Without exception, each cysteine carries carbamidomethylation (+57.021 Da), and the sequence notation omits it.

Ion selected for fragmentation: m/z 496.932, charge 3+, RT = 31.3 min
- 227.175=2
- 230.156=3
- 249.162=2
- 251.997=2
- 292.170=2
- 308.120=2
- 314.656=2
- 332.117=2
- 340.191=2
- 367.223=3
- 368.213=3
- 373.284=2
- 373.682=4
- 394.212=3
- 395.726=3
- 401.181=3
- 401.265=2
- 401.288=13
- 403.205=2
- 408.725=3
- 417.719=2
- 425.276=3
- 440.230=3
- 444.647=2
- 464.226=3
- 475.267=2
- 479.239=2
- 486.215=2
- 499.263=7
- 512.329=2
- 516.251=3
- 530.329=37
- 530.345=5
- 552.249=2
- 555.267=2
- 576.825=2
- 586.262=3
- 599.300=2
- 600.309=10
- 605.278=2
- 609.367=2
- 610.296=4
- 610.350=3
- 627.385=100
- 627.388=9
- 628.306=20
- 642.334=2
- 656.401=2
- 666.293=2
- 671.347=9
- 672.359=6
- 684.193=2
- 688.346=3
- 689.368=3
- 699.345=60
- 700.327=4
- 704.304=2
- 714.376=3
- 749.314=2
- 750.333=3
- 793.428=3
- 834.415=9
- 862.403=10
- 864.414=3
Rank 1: LNRDEAYPELLR, 99%
Chemical formula: C65H105N19O21
Calculated mass: 1487.7732 Da
Backbone bonds with an ion: 7 of 11
Species: Caulobacter vibrioides
Precursor neutral mass: 1487.774 Da
Stretches of unproven order: N2-D4, L10-R12
Fragment matches: 401.288 -> y3; 530.329 -> y4; 627.385 -> y5; 395.726 -> y6 2+; 688.346 -> y11 2+; 499.263 -> b4; 628.306 -> b5; 314.656 -> b5 2+; 699.345 -> b6; 862.403 -> b7; 609.367 -> y5-H2O; 610.350 -> y5-NH3; 610.296 -> b5-H2O; 600.309 -> a5; 671.347 -> a6; 834.415 -> a7; 227.175 -> int. LL; 401.181 -> int. RDE

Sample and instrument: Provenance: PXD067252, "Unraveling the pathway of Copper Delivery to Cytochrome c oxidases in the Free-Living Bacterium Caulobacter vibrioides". Species: Caulobacter vibrioides NA1000. The sample: strain: NA1000; material: whole cells. Protein cleavage by trypsin. Instrument used: timsTOF Pro.